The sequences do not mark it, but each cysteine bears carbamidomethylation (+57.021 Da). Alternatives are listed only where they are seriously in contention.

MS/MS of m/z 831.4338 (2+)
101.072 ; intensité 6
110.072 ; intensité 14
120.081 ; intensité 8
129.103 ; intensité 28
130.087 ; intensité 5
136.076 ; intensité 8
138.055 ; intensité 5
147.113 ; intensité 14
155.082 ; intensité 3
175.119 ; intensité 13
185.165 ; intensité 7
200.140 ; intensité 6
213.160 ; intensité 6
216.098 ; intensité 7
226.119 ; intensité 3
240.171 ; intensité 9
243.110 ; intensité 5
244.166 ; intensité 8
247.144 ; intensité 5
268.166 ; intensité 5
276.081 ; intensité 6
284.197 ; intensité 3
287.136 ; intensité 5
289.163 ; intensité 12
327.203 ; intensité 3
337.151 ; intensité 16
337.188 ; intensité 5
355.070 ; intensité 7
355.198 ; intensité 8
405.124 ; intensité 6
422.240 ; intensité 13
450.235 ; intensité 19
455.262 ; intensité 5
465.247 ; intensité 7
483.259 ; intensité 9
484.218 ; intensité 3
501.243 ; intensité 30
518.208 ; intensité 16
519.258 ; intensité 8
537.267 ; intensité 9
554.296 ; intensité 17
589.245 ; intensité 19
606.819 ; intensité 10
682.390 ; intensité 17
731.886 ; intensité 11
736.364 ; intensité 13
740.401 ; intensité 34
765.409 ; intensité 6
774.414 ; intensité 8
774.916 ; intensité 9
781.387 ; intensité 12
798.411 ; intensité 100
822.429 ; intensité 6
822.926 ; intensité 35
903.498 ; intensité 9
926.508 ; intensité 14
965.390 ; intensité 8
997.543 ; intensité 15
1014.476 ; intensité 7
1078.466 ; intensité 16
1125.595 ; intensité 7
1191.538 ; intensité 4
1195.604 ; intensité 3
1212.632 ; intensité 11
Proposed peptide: [Gln->pyro-Glu]-QAPGLSQAKPSLPDRN
Assignment confidence: near certain
Other possibilities: none
Modified residues: cyclisation to pyroglutamate on the N-terminus; Elemental formula: C71H116N22O24; Theoretical neutral mass: 1660.8533 Da; Explained intensity: 61%; Cleavages seen: 10 of 15; Precursor neutral mass: 1660.853 Da; Residues whose order the peaks leave open: Q1-A2, P3-G4, P10-L12, P13-D14
Assignments:
101.072 ; intensité 6 = Imm-Q
110.072 ; intensité 14 = ?
120.081 ; intensité 8 = ?
129.103 ; intensité 28 = ?
130.087 ; intensité 5 = ?
136.076 ; intensité 8 = ?
138.055 ; intensité 5 = ?
147.113 ; intensité 14 = ?
155.082 ; intensité 3 = a2
175.119 ; intensité 13 = ?
185.165 ; intensité 7 = ?
200.140 ; intensité 6 = int(AK)
213.160 ; intensité 6 = ?
216.098 ; intensité 7 = int(SQ)
226.119 ; intensité 3 = int(APG)
240.171 ; intensité 9 = ?
243.110 ; intensité 5 = ?
244.166 ; intensité 8 = ?
247.144 ; intensité 5 = ?
268.166 ; intensité 5 = int(PGL)
276.081 ; intensité 6 = ?
284.197 ; intensité 3 = ?
287.136 ; intensité 5 = int(SQA)
289.163 ; intensité 12 = y2
327.203 ; intensité 3 = ?
337.151 ; intensité 16 = b4
337.188 ; intensité 5 = ?
355.070 ; intensité 7 = ?
355.198 ; intensité 8 = int(PGLS)
405.124 ; intensité 6 = ?
422.240 ; intensité 13 = a5
450.235 ; intensité 19 = b5
455.262 ; intensité 5 = ?
465.247 ; intensité 7 = ?
483.259 ; intensité 9 = int(PGLSQ)
484.218 ; intensité 3 = y4-NH3
501.243 ; intensité 30 = y4
518.208 ; intensité 16 = ?
519.258 ; intensité 8 = b6-H2O
537.267 ; intensité 9 = b6
554.296 ; intensité 17 = y10-H2O²⁺
589.245 ; intensité 19 = ?
606.819 ; intensité 10 = y11²⁺
682.390 ; intensité 17 = ?
731.886 ; intensité 11 = y14-NH3²⁺
736.364 ; intensité 13 = b8
740.401 ; intensité 34 = y14²⁺
765.409 ; intensité 6 = b15²⁺
774.414 ; intensité 8 = ?
774.916 ; intensité 9 = ?
781.387 ; intensité 12 = y7-NH3
798.411 ; intensité 100 = y7
822.429 ; intensité 6 = prec-H2O²⁺
822.926 ; intensité 35 = prec-NH3²⁺
903.498 ; intensité 9 = ?
926.508 ; intensité 14 = y8
965.390 ; intensité 8 = ?
997.543 ; intensité 15 = y9
1014.476 ; intensité 7 = ?
1078.466 ; intensité 16 = ?
1125.595 ; intensité 7 = y10
1191.538 ; intensité 4 = ?
1195.604 ; intensité 3 = y11-NH3
1212.632 ; intensité 11 = y11

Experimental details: The origin of the sample is Homo sapiens. Sample details: material: bladder tissue; method: LC-MS/MS, Q Exactive HF. Ion dissociation was performed by HCD.